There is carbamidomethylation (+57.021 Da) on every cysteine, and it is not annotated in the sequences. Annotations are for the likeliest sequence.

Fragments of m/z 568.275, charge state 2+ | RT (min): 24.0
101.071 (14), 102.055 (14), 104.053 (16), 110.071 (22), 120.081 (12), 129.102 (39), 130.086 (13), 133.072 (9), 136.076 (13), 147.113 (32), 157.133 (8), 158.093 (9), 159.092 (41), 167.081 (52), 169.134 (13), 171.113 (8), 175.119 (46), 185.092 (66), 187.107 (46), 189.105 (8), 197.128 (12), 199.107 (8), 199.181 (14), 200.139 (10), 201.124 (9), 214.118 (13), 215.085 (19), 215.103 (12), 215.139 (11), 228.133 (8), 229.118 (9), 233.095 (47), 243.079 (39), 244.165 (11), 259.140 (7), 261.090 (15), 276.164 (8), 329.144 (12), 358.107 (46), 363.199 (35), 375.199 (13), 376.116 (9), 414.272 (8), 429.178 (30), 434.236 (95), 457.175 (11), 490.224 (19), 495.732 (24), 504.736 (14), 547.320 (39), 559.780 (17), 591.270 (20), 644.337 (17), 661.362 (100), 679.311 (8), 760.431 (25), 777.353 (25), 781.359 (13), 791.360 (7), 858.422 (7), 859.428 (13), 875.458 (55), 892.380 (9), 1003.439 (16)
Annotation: 175.119 y1 +R | 276.164 y2 +T | 363.199 y3 +S | 434.236 y4 +A | 547.320 y5 +I | 661.362 y6 +N | 760.431 y7 +V | 875.458 y8 +D | 261.090 b2 +EM | 376.116 b3 +D | 158.093 y1-NH3 | 259.140 y2-NH3 | 644.337 y6-NH3 | 243.079 b2-H2O | 358.107 b3-H2O | 457.175 b4-H2O | 102.055 a1 | 233.095 a2 | 187.107 internal DV-CO | 200.139 internal NI-CO | 214.118 internal VN | 215.103 internal DV | 228.133 internal NI | 329.144 internal DVN | 104.053 M immonium
Assignment: EMDVNIASTR
Confidence: 99%
Modifications: none
Monoisotopic mass: 1134.5339 Da
Intensity explained: 52%
From protein: Inter-alpha-trypsin inhibitor heavy chain H3 isoform X1 (LOC106565161, A0A1S3L906)
Position in protein: 803-812
Species: Salmo salar

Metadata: The sample material stems from Salmo salar. Recorded for this sample: material: blood serum. Protein digestion was performed with trypsin. Fragment spectra were generated by HCD and measured on Q Exactive.